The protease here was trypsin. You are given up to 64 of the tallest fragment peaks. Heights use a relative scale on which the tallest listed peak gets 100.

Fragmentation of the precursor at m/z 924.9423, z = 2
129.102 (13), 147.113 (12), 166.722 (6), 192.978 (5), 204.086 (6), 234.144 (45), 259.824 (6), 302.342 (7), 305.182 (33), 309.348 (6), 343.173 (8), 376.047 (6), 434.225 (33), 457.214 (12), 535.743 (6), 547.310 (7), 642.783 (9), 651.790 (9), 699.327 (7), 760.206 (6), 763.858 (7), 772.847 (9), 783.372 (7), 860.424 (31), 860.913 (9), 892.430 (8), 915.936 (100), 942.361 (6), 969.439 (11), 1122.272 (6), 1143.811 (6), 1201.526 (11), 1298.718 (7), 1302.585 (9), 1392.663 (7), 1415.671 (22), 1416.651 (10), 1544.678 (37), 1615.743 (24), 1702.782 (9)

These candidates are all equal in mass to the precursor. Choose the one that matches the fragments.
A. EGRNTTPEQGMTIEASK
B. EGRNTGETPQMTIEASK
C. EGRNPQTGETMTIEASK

Answer: C (EGRNPQTGETMTIEASK). The matched b and y ions number 18 for A, 18 for B and 20 for C.

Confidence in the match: 99%
Peak labels:
m/z 129.10: y(1)-H2O
m/z 147.11: y(1)
m/z 234.14: y(2)
m/z 305.18: y(3)
m/z 343.17: b(3)
m/z 434.23: y(4)
m/z 457.21: b(4)
m/z 535.74: b(10)²⁺
m/z 547.31: y(5)
m/z 642.78: b(12)-H2O²⁺
m/z 651.79: b(12)²⁺
m/z 699.33: b(13)-H2O²⁺
m/z 763.86: b(14)-H2O²⁺
m/z 772.85: b(14)²⁺
m/z 783.37: b(7)
m/z 860.42: y(16)²⁺
m/z 915.94: prec-H2O²⁺
m/z 969.44: b(9)
m/z 1201.53: b(11)
m/z 1302.59: b(12)
m/z 1392.66: y(13)
m/z 1415.67: b(13)
m/z 1544.68: b(14)
m/z 1615.74: b(15)
m/z 1702.78: b(16)